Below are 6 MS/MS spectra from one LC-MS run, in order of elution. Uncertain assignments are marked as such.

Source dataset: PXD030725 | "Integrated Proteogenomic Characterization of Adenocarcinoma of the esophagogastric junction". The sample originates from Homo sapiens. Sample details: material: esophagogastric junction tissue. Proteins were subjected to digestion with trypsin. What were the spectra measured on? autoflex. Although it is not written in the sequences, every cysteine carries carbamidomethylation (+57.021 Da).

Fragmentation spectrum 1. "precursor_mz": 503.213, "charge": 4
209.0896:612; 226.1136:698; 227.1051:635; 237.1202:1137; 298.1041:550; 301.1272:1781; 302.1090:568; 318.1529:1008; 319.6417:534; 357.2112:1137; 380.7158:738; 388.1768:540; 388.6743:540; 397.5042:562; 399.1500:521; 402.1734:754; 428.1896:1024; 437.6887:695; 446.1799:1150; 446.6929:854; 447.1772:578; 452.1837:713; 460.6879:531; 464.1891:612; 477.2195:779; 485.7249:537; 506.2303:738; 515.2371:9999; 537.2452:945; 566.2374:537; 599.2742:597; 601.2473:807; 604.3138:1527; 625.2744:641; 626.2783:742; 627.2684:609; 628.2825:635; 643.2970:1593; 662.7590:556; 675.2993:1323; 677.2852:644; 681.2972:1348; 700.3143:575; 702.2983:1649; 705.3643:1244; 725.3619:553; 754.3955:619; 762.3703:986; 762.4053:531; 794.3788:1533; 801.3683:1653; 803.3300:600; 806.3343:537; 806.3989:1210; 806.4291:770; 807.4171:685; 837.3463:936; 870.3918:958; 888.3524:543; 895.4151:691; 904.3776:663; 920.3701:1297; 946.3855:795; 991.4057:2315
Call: SMTYHYHVSTCQPT[-18.0106]CR
ID confidence: low
Next best: n/a
Peak annotations:
- 402.17: y6++
- 460.69: b7++
- 464.19: int(YHY)
- 515.24: y4
- 601.25: int(YHYH)
- 626.28: y5-NH3
- 643.30: y5
- 803.33: y6
- 837.35: y13-NH3++
- 904.38: y7
- 920.37: b7
- 991.41: y8

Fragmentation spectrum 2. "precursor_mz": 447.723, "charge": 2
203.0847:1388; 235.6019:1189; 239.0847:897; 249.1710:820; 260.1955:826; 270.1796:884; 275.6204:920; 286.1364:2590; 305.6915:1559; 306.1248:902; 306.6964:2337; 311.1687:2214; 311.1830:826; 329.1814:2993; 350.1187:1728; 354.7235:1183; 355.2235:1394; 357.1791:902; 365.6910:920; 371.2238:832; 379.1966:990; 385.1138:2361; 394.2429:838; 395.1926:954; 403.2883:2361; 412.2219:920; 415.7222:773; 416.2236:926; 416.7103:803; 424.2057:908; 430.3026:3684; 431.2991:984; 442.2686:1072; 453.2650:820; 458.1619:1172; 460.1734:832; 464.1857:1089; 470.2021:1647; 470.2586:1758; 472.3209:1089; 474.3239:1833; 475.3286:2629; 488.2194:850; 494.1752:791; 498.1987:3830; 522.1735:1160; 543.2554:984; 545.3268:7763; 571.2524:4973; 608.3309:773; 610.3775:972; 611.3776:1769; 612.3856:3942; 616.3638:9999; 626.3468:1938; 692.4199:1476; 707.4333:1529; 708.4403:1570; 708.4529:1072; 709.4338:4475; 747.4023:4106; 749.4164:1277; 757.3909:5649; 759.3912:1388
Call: M[+15.9949]MAN[+0.9840]GILK
ID confidence: high
Next best: n/a
Peak annotations:
- 260.20: y2
- 286.14: int(N[+0.9840]GI)
- 350.12: b3
- 365.69: y7-NH3++
- 415.72: p-CH4SO++
- 430.30: y4
- 545.33: y5
- 571.25: b6-CH4SO
- 616.36: y6
- 747.40: y7

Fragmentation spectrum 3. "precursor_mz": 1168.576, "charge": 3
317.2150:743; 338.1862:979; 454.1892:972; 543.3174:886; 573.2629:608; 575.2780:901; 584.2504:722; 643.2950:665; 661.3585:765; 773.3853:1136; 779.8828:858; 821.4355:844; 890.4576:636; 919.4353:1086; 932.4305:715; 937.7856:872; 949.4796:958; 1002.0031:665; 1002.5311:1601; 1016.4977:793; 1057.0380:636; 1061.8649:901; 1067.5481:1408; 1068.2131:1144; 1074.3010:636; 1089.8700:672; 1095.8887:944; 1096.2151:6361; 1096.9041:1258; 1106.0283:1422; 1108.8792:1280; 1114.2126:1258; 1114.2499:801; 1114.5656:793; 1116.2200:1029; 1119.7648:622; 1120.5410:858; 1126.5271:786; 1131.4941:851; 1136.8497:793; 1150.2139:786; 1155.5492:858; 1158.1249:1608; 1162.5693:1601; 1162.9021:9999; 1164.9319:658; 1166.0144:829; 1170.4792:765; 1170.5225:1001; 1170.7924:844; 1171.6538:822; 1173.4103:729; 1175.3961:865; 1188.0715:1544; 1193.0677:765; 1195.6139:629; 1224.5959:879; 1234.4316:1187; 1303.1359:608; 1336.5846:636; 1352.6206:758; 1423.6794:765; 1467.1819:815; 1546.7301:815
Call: W[+31.9898]SGPLSLQEVDEQPQHPLHVTYAGAAVDELGK
ID confidence: very low
Next best: n/a
Peak annotations:
- 317.22: y3
- 573.26: b5
- 773.39: b7
- 932.43: b16++
- 1002.00: y19++
- 1057.04: y20-H2O++
- 1106.03: b19++
- 1155.55: b20++
- 1162.57: p-H2O+++
- 1162.90: p-NH3+++
- 1188.07: y22++

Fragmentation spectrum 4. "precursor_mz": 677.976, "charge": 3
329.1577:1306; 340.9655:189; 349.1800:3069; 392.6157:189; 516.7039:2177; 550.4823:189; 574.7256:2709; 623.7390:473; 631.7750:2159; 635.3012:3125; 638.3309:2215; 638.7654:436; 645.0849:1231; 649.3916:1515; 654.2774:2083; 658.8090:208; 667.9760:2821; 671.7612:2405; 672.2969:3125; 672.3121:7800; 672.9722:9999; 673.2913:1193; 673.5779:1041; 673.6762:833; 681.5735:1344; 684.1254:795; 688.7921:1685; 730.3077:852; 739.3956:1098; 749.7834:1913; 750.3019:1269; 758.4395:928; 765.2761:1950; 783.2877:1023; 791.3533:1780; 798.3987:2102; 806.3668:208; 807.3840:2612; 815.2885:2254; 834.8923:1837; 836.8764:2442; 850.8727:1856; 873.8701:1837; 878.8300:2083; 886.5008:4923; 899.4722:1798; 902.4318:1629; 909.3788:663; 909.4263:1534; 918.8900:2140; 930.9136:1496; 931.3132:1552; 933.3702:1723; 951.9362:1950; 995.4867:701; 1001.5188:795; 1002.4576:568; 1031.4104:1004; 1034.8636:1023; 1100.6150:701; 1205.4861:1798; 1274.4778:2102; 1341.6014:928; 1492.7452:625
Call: ESFGGSSEIVDQLEVEIR with a calcium ion in place of two protons (+37.947 Da) (unlocalised)
ID confidence: low
Next best: n/a
Peak annotations:
- 672.30: p-NH3+++
- 758.44: y6
- 806.37: y14++
- 834.89: y15++
- 886.50: y7
- 951.94: y17++
- 1001.52: y8
- 1031.41: b10
- 1100.62: y9
- 1274.48: b12

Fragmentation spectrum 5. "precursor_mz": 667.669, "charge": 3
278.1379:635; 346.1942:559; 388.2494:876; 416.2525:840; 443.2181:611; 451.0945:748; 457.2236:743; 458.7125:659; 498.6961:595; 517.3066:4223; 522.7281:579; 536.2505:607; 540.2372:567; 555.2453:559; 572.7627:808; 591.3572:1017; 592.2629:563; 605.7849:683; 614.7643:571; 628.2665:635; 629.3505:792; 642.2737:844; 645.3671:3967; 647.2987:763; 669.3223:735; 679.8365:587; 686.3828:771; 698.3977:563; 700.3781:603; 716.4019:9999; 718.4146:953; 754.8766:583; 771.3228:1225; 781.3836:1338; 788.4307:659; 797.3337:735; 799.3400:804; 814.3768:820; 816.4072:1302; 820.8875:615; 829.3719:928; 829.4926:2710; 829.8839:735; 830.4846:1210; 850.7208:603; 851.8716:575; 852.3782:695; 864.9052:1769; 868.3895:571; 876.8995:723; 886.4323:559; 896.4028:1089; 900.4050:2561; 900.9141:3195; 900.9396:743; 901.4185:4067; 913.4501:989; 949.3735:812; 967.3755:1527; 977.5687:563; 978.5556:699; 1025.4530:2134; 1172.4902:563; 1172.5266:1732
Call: DLSSHQLN[+0.9840]EFLAQTLQR
ID confidence: high
Next best: n/a
Peak annotations:
- 517.31: y4
- 540.24: b5
- 645.37: y5
- 698.40: y6-H2O
- 716.40: y6
- 781.38: b7
- 829.49: y7
- 896.40: b8
- 1025.45: b9
- 1172.53: b10

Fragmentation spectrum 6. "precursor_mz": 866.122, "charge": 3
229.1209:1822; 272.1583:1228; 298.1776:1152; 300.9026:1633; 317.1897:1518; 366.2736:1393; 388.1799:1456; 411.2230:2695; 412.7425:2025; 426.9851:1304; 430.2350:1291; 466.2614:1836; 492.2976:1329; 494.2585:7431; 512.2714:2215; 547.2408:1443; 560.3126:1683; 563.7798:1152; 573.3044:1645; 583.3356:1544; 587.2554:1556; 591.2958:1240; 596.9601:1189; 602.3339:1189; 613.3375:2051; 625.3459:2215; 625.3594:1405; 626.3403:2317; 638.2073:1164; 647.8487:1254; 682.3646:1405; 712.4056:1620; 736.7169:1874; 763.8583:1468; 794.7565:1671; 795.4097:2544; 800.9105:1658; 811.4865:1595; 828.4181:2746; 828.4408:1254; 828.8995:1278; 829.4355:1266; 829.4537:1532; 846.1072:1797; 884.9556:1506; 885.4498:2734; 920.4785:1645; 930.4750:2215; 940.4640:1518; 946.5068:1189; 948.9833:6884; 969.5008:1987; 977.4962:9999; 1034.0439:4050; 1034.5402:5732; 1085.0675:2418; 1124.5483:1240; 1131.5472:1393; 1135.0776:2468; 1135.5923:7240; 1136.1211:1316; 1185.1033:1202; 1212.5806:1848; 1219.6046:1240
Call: DLVTTLGGALLW[+31.9898]LSGHAGTQAQGAAR
ID confidence: very low
Next best: n/a
Peak annotations:
- 229.12: b2
- 272.16: int(TLG)
- 317.19: y3
- 411.22: b4-H2O
- 512.27: b5-H2O
- 573.30: y6
- 625.36: b6-H2O
- 682.36: b7-H2O
- 828.42: y16++
- 828.44: b9
- 884.96: y17++
- 885.45: y17++ isotope
- 920.48: y18++
- 930.48: y10
- 940.46: y19-NH3++
- 948.98: y19++
- 977.50: y20++
- 1034.04: y21++
- 1034.54: y21++ isotope
- 1124.55: y12
- 1135.08: y23++